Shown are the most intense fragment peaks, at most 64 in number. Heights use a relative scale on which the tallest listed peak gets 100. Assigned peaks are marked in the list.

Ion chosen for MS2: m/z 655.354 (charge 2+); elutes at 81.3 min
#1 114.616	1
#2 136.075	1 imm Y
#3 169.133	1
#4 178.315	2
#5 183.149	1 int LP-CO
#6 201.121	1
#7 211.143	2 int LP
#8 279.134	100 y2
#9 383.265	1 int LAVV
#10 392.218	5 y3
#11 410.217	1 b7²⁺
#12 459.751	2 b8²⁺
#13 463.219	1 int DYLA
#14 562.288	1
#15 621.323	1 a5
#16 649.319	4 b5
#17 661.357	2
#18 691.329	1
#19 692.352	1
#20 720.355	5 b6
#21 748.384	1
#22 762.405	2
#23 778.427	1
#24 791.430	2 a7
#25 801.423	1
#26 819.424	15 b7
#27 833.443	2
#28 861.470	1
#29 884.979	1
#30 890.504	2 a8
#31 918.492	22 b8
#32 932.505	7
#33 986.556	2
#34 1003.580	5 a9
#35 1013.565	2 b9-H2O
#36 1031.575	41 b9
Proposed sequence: KEDYLAVVLPY
Match confidence: very high, 99%
Mods: none | Molecular formula: C63H96N12O18 | Calculated mass: 1308.6966 Da | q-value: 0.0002 | Protein: U3 small nucleolar RNA-associated protein 10 (FGENESH: predicted gene_13.77, A0A0K3CT51) | Species: Rhodotorula toruloides | Specificity: one end was not made by the enzyme

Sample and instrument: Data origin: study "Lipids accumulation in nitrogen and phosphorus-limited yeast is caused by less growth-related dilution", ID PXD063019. The study covers Yarrowia lipolytica and Rhodotorula toruloides. Sample conditions: strain: IFO0880; material: cells; method: label-free data-dependent acquisition, Orbitrap Fusion Lumos. Enzymatic digestion was performed using trypsin. Ion dissociation was performed by HCD.